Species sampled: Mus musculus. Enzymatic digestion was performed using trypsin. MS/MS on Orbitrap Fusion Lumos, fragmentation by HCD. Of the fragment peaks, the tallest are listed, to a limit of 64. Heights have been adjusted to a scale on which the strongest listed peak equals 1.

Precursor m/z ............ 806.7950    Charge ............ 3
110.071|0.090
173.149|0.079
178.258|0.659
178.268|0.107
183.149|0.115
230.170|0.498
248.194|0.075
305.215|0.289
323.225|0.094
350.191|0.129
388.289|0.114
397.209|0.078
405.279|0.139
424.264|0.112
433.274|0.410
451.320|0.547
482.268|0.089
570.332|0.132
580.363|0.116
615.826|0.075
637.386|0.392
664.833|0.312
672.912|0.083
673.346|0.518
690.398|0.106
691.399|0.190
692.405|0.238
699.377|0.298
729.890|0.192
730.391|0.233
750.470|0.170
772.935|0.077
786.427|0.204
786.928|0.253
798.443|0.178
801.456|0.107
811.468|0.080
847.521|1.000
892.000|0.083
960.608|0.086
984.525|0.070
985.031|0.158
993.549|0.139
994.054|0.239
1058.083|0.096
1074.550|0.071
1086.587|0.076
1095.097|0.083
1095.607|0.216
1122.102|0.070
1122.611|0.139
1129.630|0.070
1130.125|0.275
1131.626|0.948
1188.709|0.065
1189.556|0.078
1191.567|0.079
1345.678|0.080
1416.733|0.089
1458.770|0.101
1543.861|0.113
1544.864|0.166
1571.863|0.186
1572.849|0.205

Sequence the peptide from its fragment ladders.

For precursor m/z 806.7950 and charge 3+: neutral mass 2417.363 Da.

y series, read from the C-terminus, beginning at water plus a proton (19.018):
y1 451.320: +432.302 = K(+304.21)
y2 580.363: +129.043 = E
y3 637.386: +57.023 = G
y4 750.470: +113.084 = L/I
y5 847.521: +97.051 = P
y6 960.608: +113.087 = L/I
y8 1188.709: +228.101 = a mass that would fit D + L/I, or E + V, or M + P, or N + N
Intact peptide (MH+) less the final y ion: 1229.66 = a gap, not read here

Take a proton (1.007) as the start and read the b series from the N-terminus:
b1 433.274: +432.267 = Q with the terminal +304.21
b2 570.332: +137.058 = H
b3 699.377: +129.045 = E
b4 798.443: +99.066 = V
b6 1074.550: +276.107 = a mass that would fit E + F
b8 1345.678: +271.128 = a mass that would fit D + R
b9 1458.770: +113.092 = L/I
b10 1571.863: +113.093 = L/I

b 1074.550 plus y 1188.709 differs from the neutral mass plus two protons by 156.12 = R
b 1345.678 plus y 1188.709 differs from the neutral mass plus two protons by 115.01 = D

The steps fix (tmtpro)-QHEV(276.107 Da)RDLLPLGEK(tmtpro), where a mass stands for residues that they leave open. I and L are not distinguished.

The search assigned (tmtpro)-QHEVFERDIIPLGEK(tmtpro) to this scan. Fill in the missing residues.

276.107: FE, 276.111 by calculation
The peptide's calculated mass is 2417.356 Da.

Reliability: high, 99%
Fragment matches:
110.071,Imm-H
305.215,cleaved tag
350.191,b3++
397.209,int PLGE
405.279,a1
424.264,y5++
433.274,b1
451.320,y1
570.332,b2
580.363,y2
615.826,b7++
637.386,y3
664.833,b8-NH3++
672.912,y9++
673.346,b8++
699.377,b3
729.890,b9++
730.391,b9++ isotope
750.470,y4
786.427,b10++
786.928,b10++ isotope
798.443,b4
847.521,y5
960.608,y6
984.525,b14++
985.031,y14-NH3++
993.549,y14++
994.054,y14++ isotope
1074.550,b6
1188.709,y8
1345.678,b8
1458.770,b9
1543.861,a10
1544.864,a10 isotope
1571.863,b10